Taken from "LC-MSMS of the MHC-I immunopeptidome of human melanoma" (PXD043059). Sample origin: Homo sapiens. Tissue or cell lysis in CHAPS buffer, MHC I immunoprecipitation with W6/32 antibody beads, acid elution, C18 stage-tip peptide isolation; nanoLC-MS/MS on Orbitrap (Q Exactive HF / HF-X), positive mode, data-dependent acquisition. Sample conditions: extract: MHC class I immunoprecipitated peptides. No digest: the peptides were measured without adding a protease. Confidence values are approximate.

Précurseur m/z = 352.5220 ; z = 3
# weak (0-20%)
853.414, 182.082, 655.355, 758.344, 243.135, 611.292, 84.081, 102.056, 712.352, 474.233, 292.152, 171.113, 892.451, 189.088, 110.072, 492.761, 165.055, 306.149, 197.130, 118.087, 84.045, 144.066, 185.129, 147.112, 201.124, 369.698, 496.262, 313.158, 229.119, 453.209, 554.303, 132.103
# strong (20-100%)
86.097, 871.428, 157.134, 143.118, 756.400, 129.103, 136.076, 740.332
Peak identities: {"y(1)": 132.103, "y(4)": 554.303, "y(5)": 655.355, "y(6)": 756.400, "y(7)": 871.428, "y(8)(2+)": 492.761, "b(2)": 185.129, "y(2)-H2O": 243.135, "y(6)-H2O(2+)": 369.698, "y(7)-H2O": 853.414, "a(2)": 157.134, "LD-CO internal": 201.124, "LD internal": 229.119, "DTTR internal": 474.233, "TTRH internal": 496.262, "immonium E-H2O": 84.045, "immonium L/I": 86.097, "immonium E": 102.056, "immonium H": 110.072}
Peptide candidates:
* ALDTTRHEL [99%]
Modifications: none | Formula: C44H74N14O16 | Precursor mass error: +3.3 ppm | Bonds covered: 6 of 8 | From protein: HAUS augmin-like complex subunit 8 (HAUS8, Q9BT25) | Residues: 239-247 | Organism: Homo sapiens | Neutral mass: 1054.544 Da